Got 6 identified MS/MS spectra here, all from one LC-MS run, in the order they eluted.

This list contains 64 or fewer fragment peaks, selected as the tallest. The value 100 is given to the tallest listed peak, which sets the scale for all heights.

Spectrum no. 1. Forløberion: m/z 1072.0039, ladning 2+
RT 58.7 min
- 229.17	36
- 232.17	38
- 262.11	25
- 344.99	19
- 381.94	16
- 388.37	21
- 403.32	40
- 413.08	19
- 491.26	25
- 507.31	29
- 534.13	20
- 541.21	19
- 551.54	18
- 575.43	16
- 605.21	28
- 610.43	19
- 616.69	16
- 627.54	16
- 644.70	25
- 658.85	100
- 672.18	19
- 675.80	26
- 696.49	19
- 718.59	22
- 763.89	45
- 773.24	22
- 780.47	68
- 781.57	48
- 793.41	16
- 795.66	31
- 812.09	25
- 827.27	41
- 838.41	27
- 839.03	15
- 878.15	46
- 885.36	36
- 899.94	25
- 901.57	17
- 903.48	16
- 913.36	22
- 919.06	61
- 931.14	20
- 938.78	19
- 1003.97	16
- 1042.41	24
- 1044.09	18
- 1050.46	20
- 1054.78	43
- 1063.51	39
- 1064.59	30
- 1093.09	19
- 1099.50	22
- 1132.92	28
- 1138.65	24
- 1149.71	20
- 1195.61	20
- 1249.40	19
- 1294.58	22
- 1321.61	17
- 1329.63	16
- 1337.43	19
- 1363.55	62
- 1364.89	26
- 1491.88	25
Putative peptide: FNYSFFATNRDGAPPPEGR 90%
Assigned peaks:
- 229.17	36 <?>
- 232.17	38 <y2>
- 262.11	25 <b2>
- 344.99	19 <?>
- 381.94	16 <?>
- 388.37	21 <?>
- 403.32	40 <?>
- 413.08	19 <?>
- 491.26	25 <?>
- 507.31	29 <?>
- 534.13	20 <?>
- 541.21	19 <?>
- 551.54	18 <?>
- 575.43	16 <?>
- 605.21	28 <?>
- 610.43	19 <?>
- 616.69	16 <?>
- 627.54	16 <?>
- 644.70	25 <?>
- 658.85	100 <?>
- 672.18	19 <?>
- 675.80	26 <?>
- 696.49	19 <?>
- 718.59	22 <?>
- 763.89	45 <?>
- 773.24	22 <?>
- 780.47	68 <y8>
- 781.57	48 <?>
- 793.41	16 <?>
- 795.66	31 <?>
- 812.09	25 <?>
- 827.27	41 <?>
- 838.41	27 <?>
- 839.03	15 <?>
- 878.15	46 <?>
- 885.36	36 <?>
- 899.94	25 <?>
- 901.57	17 <?>
- 903.48	16 <?>
- 913.36	22 <?>
- 919.06	61 <?>
- 931.14	20 <?>
- 938.78	19 <?>
- 1003.97	16 <?>
- 1042.41	24 <?>
- 1044.09	18 <?>
- 1050.46	20 <?>
- 1054.78	43 <?>
- 1063.51	39 <?>
- 1064.59	30 <?>
- 1093.09	19 <?>
- 1099.50	22 <?>
- 1132.92	28 <?>
- 1138.65	24 <?>
- 1149.71	20 <?>
- 1195.61	20 <?>
- 1249.40	19 <?>
- 1294.58	22 <?>
- 1321.61	17 <?>
- 1329.63	16 <?>
- 1337.43	19 <y13>
- 1363.55	62 <b11>
- 1364.89	26 <?>
- 1491.88	25 <b13>

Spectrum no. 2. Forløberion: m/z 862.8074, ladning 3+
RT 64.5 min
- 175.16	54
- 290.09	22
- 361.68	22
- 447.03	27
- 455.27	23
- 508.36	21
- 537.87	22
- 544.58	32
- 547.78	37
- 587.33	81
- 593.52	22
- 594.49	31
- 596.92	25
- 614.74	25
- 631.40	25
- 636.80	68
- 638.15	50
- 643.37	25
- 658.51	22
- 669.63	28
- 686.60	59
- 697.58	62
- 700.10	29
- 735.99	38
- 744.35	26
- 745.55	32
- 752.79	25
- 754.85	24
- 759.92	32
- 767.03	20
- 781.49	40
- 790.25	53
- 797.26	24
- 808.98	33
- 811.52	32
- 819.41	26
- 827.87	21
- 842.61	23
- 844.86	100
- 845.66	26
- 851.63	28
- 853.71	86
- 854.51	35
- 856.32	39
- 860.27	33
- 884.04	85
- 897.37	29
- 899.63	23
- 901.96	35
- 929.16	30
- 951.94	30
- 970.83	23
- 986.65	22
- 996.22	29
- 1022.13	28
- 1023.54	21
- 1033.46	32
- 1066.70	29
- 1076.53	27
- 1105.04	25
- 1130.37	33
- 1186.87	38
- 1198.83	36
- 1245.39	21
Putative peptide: RYGKPAFGLPTTVIDGQVVPVSER 90%
Assigned peaks:
- 175.16	54 <y1>
- 290.09	22 <?>
- 361.68	22 <?>
- 447.03	27 <?>
- 455.27	23 <?>
- 508.36	21 <?>
- 537.87	22 <?>
- 544.58	32 <b10++>
- 547.78	37 <?>
- 587.33	81 <y5>
- 593.52	22 <?>
- 594.49	31 <?>
- 596.92	25 <?>
- 614.74	25 <?>
- 631.40	25 <?>
- 636.80	68 <?>
- 638.15	50 <?>
- 643.37	25 <?>
- 658.51	22 <?>
- 669.63	28 <?>
- 686.60	59 <y6>
- 697.58	62 <?>
- 700.10	29 <y13++ or b20+++>
- 735.99	38 <?>
- 744.35	26 <?>
- 745.55	32 <?>
- 752.79	25 <?>
- 754.85	24 <?>
- 759.92	32 <?>
- 767.03	20 <?>
- 781.49	40 <?>
- 790.25	53 <?>
- 797.26	24 <?>
- 808.98	33 <b15++>
- 811.52	32 <?>
- 819.41	26 <?>
- 827.87	21 <?>
- 842.61	23 <?>
- 844.86	100 <?>
- 845.66	26 <?>
- 851.63	28 <?>
- 853.71	86 <?>
- 854.51	35 <?>
- 856.32	39 <?>
- 860.27	33 <?>
- 884.04	85 <y17++>
- 897.37	29 <?>
- 899.63	23 <?>
- 901.96	35 <b17++>
- 929.16	30 <?>
- 951.94	30 <?>
- 970.83	23 <y9>
- 986.65	22 <?>
- 996.22	29 <?>
- 1022.13	28 <?>
- 1023.54	21 <?>
- 1033.46	32 <?>
- 1066.70	29 <?>
- 1076.53	27 <?>
- 1105.04	25 <?>
- 1130.37	33 <?>
- 1186.87	38 <?>
- 1198.83	36 <y11>
- 1245.39	21 <?>

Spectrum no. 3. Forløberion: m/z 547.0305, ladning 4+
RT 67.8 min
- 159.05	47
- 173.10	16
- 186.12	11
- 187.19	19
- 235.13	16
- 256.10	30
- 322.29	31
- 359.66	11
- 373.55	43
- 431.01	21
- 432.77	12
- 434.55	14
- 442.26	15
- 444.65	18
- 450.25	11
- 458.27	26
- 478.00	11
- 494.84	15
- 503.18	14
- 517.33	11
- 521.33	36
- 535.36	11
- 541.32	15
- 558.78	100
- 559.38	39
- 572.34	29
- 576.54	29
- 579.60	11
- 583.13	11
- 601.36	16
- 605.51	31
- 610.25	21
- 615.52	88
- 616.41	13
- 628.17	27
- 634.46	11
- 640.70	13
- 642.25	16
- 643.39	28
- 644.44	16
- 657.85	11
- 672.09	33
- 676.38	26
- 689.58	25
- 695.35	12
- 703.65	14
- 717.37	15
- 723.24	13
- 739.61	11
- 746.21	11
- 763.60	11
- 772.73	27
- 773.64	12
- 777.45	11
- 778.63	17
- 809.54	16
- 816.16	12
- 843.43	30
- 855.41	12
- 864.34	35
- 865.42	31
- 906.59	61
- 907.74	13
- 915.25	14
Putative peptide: HNDLEHLEQLLAEAGDRPK 90%
Assigned peaks:
- 159.05	47 <?>
- 173.10	16 <?>
- 186.12	11 <?>
- 187.19	19 <?>
- 235.13	16 <b2-NH3>
- 256.10	30 <?>
- 322.29	31 <y6++>
- 359.66	11 <?>
- 373.55	43 <?>
- 431.01	21 <?>
- 432.77	12 <?>
- 434.55	14 <?>
- 442.26	15 <?>
- 444.65	18 <?>
- 450.25	11 <?>
- 458.27	26 <?>
- 478.00	11 <?>
- 494.84	15 <b8++>
- 503.18	14 <?>
- 517.33	11 <?>
- 521.33	36 <?>
- 535.36	11 <y10++>
- 541.32	15 <?>
- 558.78	100 <b9++>
- 559.38	39 <?>
- 572.34	29 <y5>
- 576.54	29 <?>
- 579.60	11 <?>
- 583.13	11 <?>
- 601.36	16 <?>
- 605.51	31 <?>
- 610.25	21 <?>
- 615.52	88 <b10++>
- 616.41	13 <?>
- 628.17	27 <?>
- 634.46	11 <?>
- 640.70	13 <?>
- 642.25	16 <?>
- 643.39	28 <y6>
- 644.44	16 <?>
- 657.85	11 <?>
- 672.09	33 <b11++>
- 676.38	26 <?>
- 689.58	25 <?>
- 695.35	12 <?>
- 703.65	14 <?>
- 717.37	15 <?>
- 723.24	13 <?>
- 739.61	11 <?>
- 746.21	11 <b6>
- 763.60	11 <?>
- 772.73	27 <?>
- 773.64	12 <?>
- 777.45	11 <?>
- 778.63	17 <?>
- 809.54	16 <?>
- 816.16	12 <?>
- 843.43	30 <y8>
- 855.41	12 <?>
- 864.34	35 <?>
- 865.42	31 <?>
- 906.59	61 <?>
- 907.74	13 <?>
- 915.25	14 <?>

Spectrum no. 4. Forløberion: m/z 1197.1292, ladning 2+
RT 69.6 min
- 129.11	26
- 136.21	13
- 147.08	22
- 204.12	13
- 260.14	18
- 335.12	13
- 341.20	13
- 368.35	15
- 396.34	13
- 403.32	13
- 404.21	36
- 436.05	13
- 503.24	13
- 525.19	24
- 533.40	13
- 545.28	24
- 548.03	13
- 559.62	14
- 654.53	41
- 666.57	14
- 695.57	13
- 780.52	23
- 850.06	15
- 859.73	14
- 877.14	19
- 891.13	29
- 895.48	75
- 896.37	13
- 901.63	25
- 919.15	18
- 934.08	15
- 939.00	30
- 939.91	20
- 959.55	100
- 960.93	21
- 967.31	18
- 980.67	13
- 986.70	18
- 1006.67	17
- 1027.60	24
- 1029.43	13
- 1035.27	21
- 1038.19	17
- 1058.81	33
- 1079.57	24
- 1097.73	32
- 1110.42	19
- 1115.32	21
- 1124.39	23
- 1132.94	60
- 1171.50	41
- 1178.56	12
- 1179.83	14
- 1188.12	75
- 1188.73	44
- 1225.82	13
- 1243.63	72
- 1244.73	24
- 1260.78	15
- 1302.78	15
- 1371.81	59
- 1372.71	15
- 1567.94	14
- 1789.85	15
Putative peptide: GAAYLGAGFTIKPTFEDHIGSLK 99%
Assigned peaks:
- 129.11	26 <b2>
- 136.21	13 <Y immonium>
- 147.08	22 <y1>
- 204.12	13 <?>
- 260.14	18 <y2>
- 335.12	13 <a4>
- 341.20	13 <?>
- 368.35	15 <?>
- 396.34	13 <?>
- 403.32	13 <?>
- 404.21	36 <y4>
- 436.05	13 <?>
- 503.24	13 <?>
- 525.19	24 <?>
- 533.40	13 <b6>
- 545.28	24 <?>
- 548.03	13 <?>
- 559.62	14 <?>
- 654.53	41 <y6>
- 666.57	14 <?>
- 695.57	13 <?>
- 780.52	23 <a9>
- 850.06	15 <?>
- 859.73	14 <?>
- 877.14	19 <?>
- 891.13	29 <?>
- 895.48	75 <y16++>
- 896.37	13 <?>
- 901.63	25 <?>
- 919.15	18 <?>
- 934.08	15 <?>
- 939.00	30 <b18++>
- 939.91	20 <?>
- 959.55	100 <y18++>
- 960.93	21 <?>
- 967.31	18 <?>
- 980.67	13 <?>
- 986.70	18 <?>
- 1006.67	17 <?>
- 1027.60	24 <y9-H2O>
- 1029.43	13 <?>
- 1035.27	21 <?>
- 1038.19	17 <?>
- 1058.81	33 <?>
- 1079.57	24 <?>
- 1097.73	32 <y20++>
- 1110.42	19 <?>
- 1115.32	21 <?>
- 1124.39	23 <b22++ or y21-H2O++>
- 1132.94	60 <y21++>
- 1171.50	41 <?>
- 1178.56	12 <?>
- 1179.83	14 <?>
- 1188.12	75 <prec-H2O++>
- 1188.73	44 <?>
- 1225.82	13 <?>
- 1243.63	72 <y11>
- 1244.73	24 <y11 isotope>
- 1260.78	15 <?>
- 1302.78	15 <?>
- 1371.81	59 <y12>
- 1372.71	15 <y12 isotope>
- 1567.94	14 <y14-H2O>
- 1789.85	15 <y16>

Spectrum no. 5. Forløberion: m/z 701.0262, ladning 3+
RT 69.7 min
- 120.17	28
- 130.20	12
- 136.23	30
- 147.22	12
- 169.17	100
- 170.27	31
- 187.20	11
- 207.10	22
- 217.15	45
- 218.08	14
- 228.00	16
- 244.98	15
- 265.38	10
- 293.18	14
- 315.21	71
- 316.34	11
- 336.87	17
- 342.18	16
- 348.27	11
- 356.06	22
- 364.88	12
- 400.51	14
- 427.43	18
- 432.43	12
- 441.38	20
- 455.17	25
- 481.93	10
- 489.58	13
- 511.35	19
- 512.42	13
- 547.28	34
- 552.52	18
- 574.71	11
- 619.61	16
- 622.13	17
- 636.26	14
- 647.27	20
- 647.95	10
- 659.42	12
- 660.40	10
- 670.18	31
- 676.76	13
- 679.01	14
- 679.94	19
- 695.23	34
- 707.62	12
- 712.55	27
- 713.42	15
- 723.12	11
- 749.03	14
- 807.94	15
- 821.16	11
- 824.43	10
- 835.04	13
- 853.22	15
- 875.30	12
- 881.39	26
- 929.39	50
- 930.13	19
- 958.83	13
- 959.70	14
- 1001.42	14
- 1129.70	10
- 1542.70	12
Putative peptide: LMPLHVQMFYESNPVPAK 90%
Assigned peaks:
- 120.17	28 <F immonium>
- 130.20	12 <y1-NH3>
- 136.23	30 <Y immonium>
- 147.22	12 <y1>
- 169.17	100 <?>
- 170.27	31 <?>
- 187.20	11 <?>
- 207.10	22 <?>
- 217.15	45 <a2>
- 218.08	14 <?>
- 228.00	16 <?>
- 244.98	15 <b2>
- 265.38	10 <?>
- 293.18	14 <?>
- 315.21	71 <y3>
- 316.34	11 <?>
- 336.87	17 <?>
- 342.18	16 <b3>
- 348.27	11 <?>
- 356.06	22 <?>
- 364.88	12 <?>
- 400.51	14 <?>
- 427.43	18 <?>
- 432.43	12 <?>
- 441.38	20 <?>
- 455.17	25 <b4>
- 481.93	10 <?>
- 489.58	13 <?>
- 511.35	19 <y5>
- 512.42	13 <?>
- 547.28	34 <?>
- 552.52	18 <?>
- 574.71	11 <?>
- 619.61	16 <?>
- 622.13	17 <?>
- 636.26	14 <?>
- 647.27	20 <?>
- 647.95	10 <?>
- 659.42	12 <?>
- 660.40	10 <?>
- 670.18	31 <?>
- 676.76	13 <?>
- 679.01	14 <?>
- 679.94	19 <?>
- 695.23	34 <?>
- 707.62	12 <?>
- 712.55	27 <y7>
- 713.42	15 <y7 isotope>
- 723.12	11 <?>
- 749.03	14 <?>
- 807.94	15 <?>
- 821.16	11 <?>
- 824.43	10 <?>
- 835.04	13 <?>
- 853.22	15 <?>
- 875.30	12 <?>
- 881.39	26 <?>
- 929.39	50 <y16++>
- 930.13	19 <?>
- 958.83	13 <?>
- 959.70	14 <?>
- 1001.42	14 <?>
- 1129.70	10 <?>
- 1542.70	12 <?>

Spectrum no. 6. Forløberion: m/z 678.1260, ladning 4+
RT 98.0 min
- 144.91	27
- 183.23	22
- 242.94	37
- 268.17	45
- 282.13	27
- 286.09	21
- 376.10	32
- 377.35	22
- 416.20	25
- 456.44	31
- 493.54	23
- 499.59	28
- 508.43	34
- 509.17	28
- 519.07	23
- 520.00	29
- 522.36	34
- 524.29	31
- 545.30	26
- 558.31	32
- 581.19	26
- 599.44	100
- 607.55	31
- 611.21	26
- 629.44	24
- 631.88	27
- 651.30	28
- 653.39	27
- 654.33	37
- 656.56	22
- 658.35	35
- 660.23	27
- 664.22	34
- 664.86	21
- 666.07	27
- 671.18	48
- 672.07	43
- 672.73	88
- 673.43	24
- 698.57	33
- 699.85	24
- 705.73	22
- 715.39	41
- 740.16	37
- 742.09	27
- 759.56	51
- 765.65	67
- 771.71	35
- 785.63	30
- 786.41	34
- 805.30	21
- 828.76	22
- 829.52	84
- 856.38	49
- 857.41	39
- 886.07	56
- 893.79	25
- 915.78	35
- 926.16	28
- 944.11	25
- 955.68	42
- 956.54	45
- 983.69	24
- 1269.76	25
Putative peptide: ATLLPHIGDAIEPLAIEVASVGVMHR 90%
Assigned peaks:
- 144.91	27 <?>
- 183.23	22 <?>
- 242.94	37 <?>
- 268.17	45 <?>
- 282.13	27 <?>
- 286.09	21 <b3>
- 376.10	32 <?>
- 377.35	22 <?>
- 416.20	25 <?>
- 456.44	31 <?>
- 493.54	23 <?>
- 499.59	28 <?>
- 508.43	34 <?>
- 509.17	28 <?>
- 519.07	23 <?>
- 520.00	29 <?>
- 522.36	34 <?>
- 524.29	31 <?>
- 545.30	26 <?>
- 558.31	32 <?>
- 581.19	26 <?>
- 599.44	100 <y5>
- 607.55	31 <?>
- 611.21	26 <?>
- 629.44	24 <?>
- 631.88	27 <?>
- 651.30	28 <?>
- 653.39	27 <?>
- 654.33	37 <?>
- 656.56	22 <?>
- 658.35	35 <?>
- 660.23	27 <?>
- 664.22	34 <?>
- 664.86	21 <b13++>
- 666.07	27 <?>
- 671.18	48 <?>
- 672.07	43 <?>
- 672.73	88 <?>
- 673.43	24 <?>
- 698.57	33 <y6>
- 699.85	24 <?>
- 705.73	22 <?>
- 715.39	41 <?>
- 740.16	37 <y14++>
- 742.09	27 <?>
- 759.56	51 <?>
- 765.65	67 <?>
- 771.71	35 <?>
- 785.63	30 <y7>
- 786.41	34 <?>
- 805.30	21 <?>
- 828.76	22 <?>
- 829.52	84 <?>
- 856.38	49 <y8>
- 857.41	39 <?>
- 886.07	56 <?>
- 893.79	25 <?>
- 915.78	35 <?>
- 926.16	28 <?>
- 944.11	25 <?>
- 955.68	42 <y9>
- 956.54	45 <?>
- 983.69	24 <?>
- 1269.76	25 <?>

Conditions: Organism of origin: Methylorubrum extorquens PA1. Enzyme used for proteolysis: trypsin. Run on Orbitrap Fusion, fragmented with HCD. MS2 resolution: low (0.5 m/z tolerance).